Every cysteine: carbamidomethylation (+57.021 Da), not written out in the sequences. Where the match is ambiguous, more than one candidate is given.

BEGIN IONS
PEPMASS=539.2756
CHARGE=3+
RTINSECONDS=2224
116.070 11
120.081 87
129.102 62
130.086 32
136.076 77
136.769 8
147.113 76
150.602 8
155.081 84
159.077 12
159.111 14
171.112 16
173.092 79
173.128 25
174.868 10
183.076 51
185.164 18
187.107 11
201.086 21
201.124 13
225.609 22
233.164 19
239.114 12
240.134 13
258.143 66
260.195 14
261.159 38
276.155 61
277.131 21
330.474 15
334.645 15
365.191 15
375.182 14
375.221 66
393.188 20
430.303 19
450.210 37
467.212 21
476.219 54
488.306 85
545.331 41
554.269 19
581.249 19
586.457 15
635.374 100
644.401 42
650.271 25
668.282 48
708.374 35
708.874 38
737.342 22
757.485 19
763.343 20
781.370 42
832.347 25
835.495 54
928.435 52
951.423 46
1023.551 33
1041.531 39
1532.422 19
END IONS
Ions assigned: 147.113 = y1 +K, 276.155 = y2 +E, 375.221 = y3 +V, 488.306 = y4 +L, 635.374 = y5 +F, 835.495 = y7 +SI, 1023.551 = y9 +GM, 708.374 = y13^2+, 201.086 = b2 +EA, 129.102 = y1-18, 130.086 = y1-17, 258.143 = y2-18, 183.076 = b2-18, 173.092 = a2, 155.081 = internal-PG, 159.077 = internal-GT, 173.128 = internal-SI-28, 201.124 = internal-SI, 233.164 = internal-IF-28, 239.114 = internal-TH, 261.159 = internal-IF, 393.188 = internal-PGTH, 450.210 = internal-PGTHG, 581.249 = internal-PGTHGM, 120.081 = imm(F), 708.874 = y13^2+ iso1
Match: EAPGTHGMSIFLVEK (prob. 99%)
Elemental formula: C72H114N18O22S
Calculated monoisotopic mass: 1614.8076 Da
Precursor mass error: -1.6 ppm
Bonds covered: 8 of 14
Source protein: Acyl-CoA dehydrogenase, C-terminal domain protein (HMP0721_1528, E6MHP3)
Protein positions: 173-187
Taxon: Pseudoramibacter alactolyticus
Order taken from the database: E1-A2, P3-H6, G7-M8, S9-I10

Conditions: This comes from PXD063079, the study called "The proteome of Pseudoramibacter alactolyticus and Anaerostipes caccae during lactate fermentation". The study's record names Anaerostipes caccae and Pseudoramibacter alactolyticus. Sample details: material: cells; time: mid-exponential phase. The protease used was trypsin. The mass spectrometer used was Q Exactive, with HCD as the fragmentation method.